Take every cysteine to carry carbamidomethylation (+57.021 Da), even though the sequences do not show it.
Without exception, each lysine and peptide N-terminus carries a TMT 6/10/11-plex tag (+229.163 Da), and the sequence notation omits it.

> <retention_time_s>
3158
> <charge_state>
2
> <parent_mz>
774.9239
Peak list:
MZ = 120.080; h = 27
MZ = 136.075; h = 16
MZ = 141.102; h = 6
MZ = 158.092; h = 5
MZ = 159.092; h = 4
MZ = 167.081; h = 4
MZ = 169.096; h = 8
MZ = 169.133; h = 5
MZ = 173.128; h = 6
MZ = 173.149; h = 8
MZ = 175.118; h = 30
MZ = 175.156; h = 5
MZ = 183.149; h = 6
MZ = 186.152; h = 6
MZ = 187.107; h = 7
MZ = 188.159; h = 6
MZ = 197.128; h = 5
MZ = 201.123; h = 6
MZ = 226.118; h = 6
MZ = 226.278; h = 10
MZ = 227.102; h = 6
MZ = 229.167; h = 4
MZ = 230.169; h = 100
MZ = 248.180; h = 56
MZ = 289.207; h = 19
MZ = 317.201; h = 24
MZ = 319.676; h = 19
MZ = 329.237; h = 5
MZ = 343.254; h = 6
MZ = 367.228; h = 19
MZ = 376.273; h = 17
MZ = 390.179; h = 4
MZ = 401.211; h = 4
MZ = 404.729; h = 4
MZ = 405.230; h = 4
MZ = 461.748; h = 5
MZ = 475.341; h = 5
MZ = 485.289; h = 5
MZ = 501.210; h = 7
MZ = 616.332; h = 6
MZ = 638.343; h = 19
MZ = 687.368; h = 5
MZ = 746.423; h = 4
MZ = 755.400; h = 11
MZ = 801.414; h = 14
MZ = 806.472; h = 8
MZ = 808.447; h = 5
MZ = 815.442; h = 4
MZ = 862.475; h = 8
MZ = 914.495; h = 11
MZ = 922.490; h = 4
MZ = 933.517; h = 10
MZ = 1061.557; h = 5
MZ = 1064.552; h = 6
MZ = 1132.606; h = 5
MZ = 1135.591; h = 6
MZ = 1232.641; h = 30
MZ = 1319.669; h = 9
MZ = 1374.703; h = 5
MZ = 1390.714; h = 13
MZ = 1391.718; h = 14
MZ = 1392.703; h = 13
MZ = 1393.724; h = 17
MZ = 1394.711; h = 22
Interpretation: SPAMAGGLFAIER
Est. probability: 99%
Modified residues: only the fixed ones | Calculated monoisotopic mass: 1547.8333 Da | Error: -0.0 ppm | Matched intensity: 42% | Backbone bonds with an ion: 10 of 12 | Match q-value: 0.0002 | Organism: Homo sapiens
Annotation:
* 120.080 = Imm-F
* 158.092 = y1-17
* 175.118 = y1
* 230.169 = cleaved tag
* 289.207 = a1
* 317.201 = b1
* 485.289 = b3
* 616.332 = b4
* 687.368 = b5
* 801.414 = b7
* 862.475 = y8
* 914.495 = b8
* 933.517 = y9
* 1061.557 = b9
* 1064.552 = y10
* 1132.606 = b10
* 1135.591 = y11
* 1232.641 = y12

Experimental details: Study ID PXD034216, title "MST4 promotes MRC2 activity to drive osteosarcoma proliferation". The sample was obtained from Homo sapiens. Peptides were produced with trypsin as the protease. Fragmentation by HCD; spectra measured on Orbitrap Fusion.